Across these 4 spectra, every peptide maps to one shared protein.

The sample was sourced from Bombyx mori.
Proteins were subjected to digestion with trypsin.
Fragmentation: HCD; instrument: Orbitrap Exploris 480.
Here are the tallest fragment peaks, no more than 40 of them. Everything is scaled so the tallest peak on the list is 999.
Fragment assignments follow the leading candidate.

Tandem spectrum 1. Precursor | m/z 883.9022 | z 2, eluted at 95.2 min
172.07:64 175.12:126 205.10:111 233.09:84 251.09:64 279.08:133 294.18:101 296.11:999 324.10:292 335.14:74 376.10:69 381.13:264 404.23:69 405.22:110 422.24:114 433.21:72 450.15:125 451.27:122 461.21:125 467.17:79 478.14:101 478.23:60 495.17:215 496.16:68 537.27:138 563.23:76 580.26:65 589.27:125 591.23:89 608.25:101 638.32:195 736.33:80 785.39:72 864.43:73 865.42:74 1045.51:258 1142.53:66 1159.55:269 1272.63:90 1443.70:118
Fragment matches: 172.07 -> int. GN, 294.18 -> y2, 296.11 -> a2, 324.10 -> b2, 335.14 -> int. YGN, 381.13 -> b3, 404.23 -> y3-H2O, 405.22 -> y3-NH3, 422.24 -> y3, 433.21 -> y7-NH3 2+, 461.21 -> int. PFTD, 467.17 -> a4, 478.14 -> b4-NH3, 495.17 -> b4, 537.27 -> y4, 580.26 -> a5, 589.27 -> int. PFTDQ, 591.23 -> b5-NH3, 608.25 -> b5, 638.32 -> y5, 736.33 -> int. PFTDQF, 785.39 -> y6, 864.43 -> y7-H2O, 1045.51 -> y8, 1142.53 -> y9-NH3, 1159.55 -> y9, 1272.63 -> y10, 1443.70 -> y12
Putative peptide: C[Carbamidomethyl]YGNINYPFTDQFK - 0.99

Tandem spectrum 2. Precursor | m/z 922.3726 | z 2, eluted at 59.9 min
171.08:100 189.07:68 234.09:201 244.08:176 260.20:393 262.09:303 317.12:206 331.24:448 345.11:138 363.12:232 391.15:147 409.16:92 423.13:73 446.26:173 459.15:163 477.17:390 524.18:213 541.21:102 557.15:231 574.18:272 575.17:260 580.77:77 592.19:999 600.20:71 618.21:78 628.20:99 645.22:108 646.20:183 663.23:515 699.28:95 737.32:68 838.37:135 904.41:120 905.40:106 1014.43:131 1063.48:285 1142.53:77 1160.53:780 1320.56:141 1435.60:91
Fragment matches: 234.09 -> a2, 244.08 -> b2-H2O, 262.09 -> b2, 391.15 -> b3-H2O, 409.16 -> b3, 423.13 -> int. FDC[Carbamidomethyl], 524.18 -> b4, 580.77 -> y10 2+, 699.28 -> int. PPQTC[Carbamidomethyl]D, 737.32 -> y6, 838.37 -> y7, 1063.48 -> y9, 1142.53 -> y10-H2O, 1160.53 -> y10, 1320.56 -> y11, 1435.60 -> y12
Putative peptide: C[Carbamidomethyl]TFDC[Carbamidomethyl]PPQTC[Carbamidomethyl]DSLDK - 0.98

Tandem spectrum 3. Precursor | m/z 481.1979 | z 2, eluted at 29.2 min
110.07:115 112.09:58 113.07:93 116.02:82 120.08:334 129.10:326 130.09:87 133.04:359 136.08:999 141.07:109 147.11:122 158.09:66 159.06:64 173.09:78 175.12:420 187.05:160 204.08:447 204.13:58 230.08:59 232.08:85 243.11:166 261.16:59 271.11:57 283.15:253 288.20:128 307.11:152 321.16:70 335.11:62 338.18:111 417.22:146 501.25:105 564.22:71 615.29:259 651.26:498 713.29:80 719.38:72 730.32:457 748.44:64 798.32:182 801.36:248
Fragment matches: 112.09 -> R-NH3 immonium, 133.04 -> a1, 136.08 -> Y immonium, 158.09 -> y1-NH3, 175.12 -> y1, 204.08 -> a2, 230.08 -> int. DN, 232.08 -> b2, 321.16 -> y2-NH3, 338.18 -> y2, 501.25 -> y3, 615.29 -> y4, 713.29 -> y5-NH3, 730.32 -> y5, 801.36 -> y6
Putative peptide: C[Carbamidomethyl]ADNYYR - 0.99

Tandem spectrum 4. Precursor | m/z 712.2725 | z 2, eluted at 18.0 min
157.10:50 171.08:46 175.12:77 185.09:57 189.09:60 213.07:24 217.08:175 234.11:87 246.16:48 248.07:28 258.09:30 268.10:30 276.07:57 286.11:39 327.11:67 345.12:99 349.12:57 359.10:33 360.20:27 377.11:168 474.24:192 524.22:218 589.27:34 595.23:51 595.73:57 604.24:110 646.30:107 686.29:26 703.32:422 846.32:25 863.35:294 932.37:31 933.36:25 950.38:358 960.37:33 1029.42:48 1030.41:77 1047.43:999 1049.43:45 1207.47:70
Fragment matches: 157.10 -> int. PS-CO, 175.12 -> y1, 185.09 -> int. PS, 189.09 -> a2, 217.08 -> b2, 246.16 -> y2, 248.07 -> int. SC[Carbamidomethyl], 258.09 -> int. C[Carbamidomethyl]P, 276.07 -> int. DC[Carbamidomethyl], 327.11 -> int. C[Carbamidomethyl]PS-H2O, 345.12 -> int. C[Carbamidomethyl]PS, 349.12 -> a3, 359.10 -> b3-H2O, 360.20 -> y3, 377.11 -> b3, 474.24 -> y4, 524.22 -> y10 2+, 589.27 -> y5, 595.23 -> y11-H2O 2+, 595.73 -> y11-NH3 2+, 604.24 -> y11 2+, 646.30 -> y6, 686.29 -> y7-NH3, 703.32 -> y7, 846.32 -> y8-NH3, 863.35 -> y8, 932.37 -> y9-H2O, 933.36 -> y9-NH3, 950.38 -> y9, 1029.42 -> y10-H2O, 1030.41 -> y10-NH3, 1047.43 -> y10, 1207.47 -> y11
Putative peptide: TDC[Carbamidomethyl]PSC[Carbamidomethyl]GGDNNAR - 0.99

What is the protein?
Zonadhesin-like (A0A8R2R4Q9).